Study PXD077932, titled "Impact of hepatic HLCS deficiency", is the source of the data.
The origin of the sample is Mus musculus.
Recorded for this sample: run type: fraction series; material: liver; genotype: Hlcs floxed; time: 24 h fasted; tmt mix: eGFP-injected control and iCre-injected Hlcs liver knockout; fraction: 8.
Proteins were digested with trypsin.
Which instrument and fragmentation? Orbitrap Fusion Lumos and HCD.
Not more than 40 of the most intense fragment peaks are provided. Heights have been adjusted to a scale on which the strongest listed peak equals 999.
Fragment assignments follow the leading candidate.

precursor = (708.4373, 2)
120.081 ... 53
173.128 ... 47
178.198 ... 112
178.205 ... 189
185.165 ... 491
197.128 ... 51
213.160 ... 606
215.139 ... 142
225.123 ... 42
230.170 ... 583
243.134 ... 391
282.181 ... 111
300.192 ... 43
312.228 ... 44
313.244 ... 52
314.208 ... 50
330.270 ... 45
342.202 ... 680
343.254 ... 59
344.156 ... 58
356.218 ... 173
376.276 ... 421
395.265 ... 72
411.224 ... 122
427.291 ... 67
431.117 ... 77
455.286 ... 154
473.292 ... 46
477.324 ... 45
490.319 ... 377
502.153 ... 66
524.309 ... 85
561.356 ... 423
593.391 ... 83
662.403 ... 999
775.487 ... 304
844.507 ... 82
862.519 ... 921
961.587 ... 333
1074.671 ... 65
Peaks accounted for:
185.165,a2
197.128,internal-IT-H2O
213.160,b2
215.139,internal-IT
225.123,internal-LE-H2O
230.170,tag ion
243.134,internal-LE
282.181,internal-LVS-H2O
300.192,internal-LVS
314.208,a3
342.202,b3
356.218,internal-LEL
376.276,y1
427.291,a4
455.286,b4
473.292,y2-NH3
490.319,y2
561.356,y3
662.403,y4
775.487,y5
844.507,y6-H2O
862.519,y6
961.587,y7
1074.671,y8
Suggested sequence: VLELVSITANK(+229.16)
Match probability: 0.99
Theoretical neutral mass: 1414.8598 Da
Intensity explained: 86%
Backbone bonds with an ion: 9 of 10
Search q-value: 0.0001
Protein: Serine hydroxymethyltransferase, mitochondrial (Shmt2, Q9CZN7)
Position in protein: 399-409
Organism: Mus musculus
Observed mass: 1414.860 Da
Residues the ladder does not order: V1-L2